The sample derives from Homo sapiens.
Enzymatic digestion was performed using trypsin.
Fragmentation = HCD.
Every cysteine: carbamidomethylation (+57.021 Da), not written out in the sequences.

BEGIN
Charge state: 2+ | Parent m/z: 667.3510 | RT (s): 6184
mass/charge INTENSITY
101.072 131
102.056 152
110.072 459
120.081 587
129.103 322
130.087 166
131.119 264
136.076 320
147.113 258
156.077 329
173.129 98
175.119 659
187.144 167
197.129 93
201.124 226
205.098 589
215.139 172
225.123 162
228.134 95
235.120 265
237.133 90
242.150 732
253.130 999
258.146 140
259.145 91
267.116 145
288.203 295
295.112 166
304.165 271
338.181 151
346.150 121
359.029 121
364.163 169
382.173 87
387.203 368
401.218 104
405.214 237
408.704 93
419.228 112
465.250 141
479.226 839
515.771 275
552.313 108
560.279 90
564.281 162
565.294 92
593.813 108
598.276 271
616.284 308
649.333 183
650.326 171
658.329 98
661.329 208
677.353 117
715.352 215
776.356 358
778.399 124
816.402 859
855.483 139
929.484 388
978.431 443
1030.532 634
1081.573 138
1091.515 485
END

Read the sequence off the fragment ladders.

Precursor record: m/z 667.3510 | charge 2+ | neutral mass 1332.687 Da.

From a start of water plus a proton (19.018), the y ions read from the C-terminal end:
y1 156.077: +137.059 = H
y2 253.130: +97.053 = P
y3 382.173: +129.043 = E
y4 479.226: +97.053 = P
y5 616.284: +137.058 = H
y6 715.352: +99.068 = V
y7 816.402: +101.050 = T
y8 929.484: +113.082 = L/I
y9 1030.532: +101.048 = T
Delta mass, final y ion to intact peptide (MH+): 303.16 = perhaps F + R (order unknown)

b ladder as read from the N-terminus, with a proton (1.007) as the base:
b2 205.098: +204.091 = perhaps F + G (order unknown)
b3 304.165: +99.067 = V
b4 405.214: +101.049 = T
b ion 855.483: +450.269 = an unread stretch
b ion 1081.573: +226.090 = perhaps E + P (order unknown)
Difference between MH+ less water and the last b ion: 234.11 = perhaps A + Y, or F + S, or H + P (order unknown)

These singly charged ions give only part of the sequence: <204.091>VTLTVHPEPH. L = Leu or Ile.

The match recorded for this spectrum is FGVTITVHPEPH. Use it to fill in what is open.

FG accounts for the 204.091 gap (calc. 204.090).
Peptide mass: 1332.683 Da (calculated).

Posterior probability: 99%
Fragment assignments: 253.130 is y2+ | 816.402 is y7+ | 479.226 is y4+ | 1030.532 is y9+ | 205.098 is b2+ | 120.081 is imm(F) | 110.072 is imm(H) | 929.484 is y8+ | 387.203 is b4-H2O+ | 156.077 is y1+ | 616.284 is y5+ | 515.771 is y9++ | 598.276 is y5-H2O+ | 304.165 is b3+ | 235.120 is y2-H2O+ | 405.214 is b4+ | 201.124 is VT internal | 715.352 is y6+ | 215.139 is TI internal | 364.163 is y3-H2O+ | 187.144 is TI-CO internal | 102.056 is imm(E) | 338.181 is TVH internal | 465.250 is y8++ | 258.146 is GVT internal | 855.483 is b8+ | 1081.573 is b10+ | 593.813 is y11++ | 173.129 is VT-CO internal | 408.704 is y7++ | 197.129 is TI-H2O internal | 237.133 is VH internal | 382.173 is y3+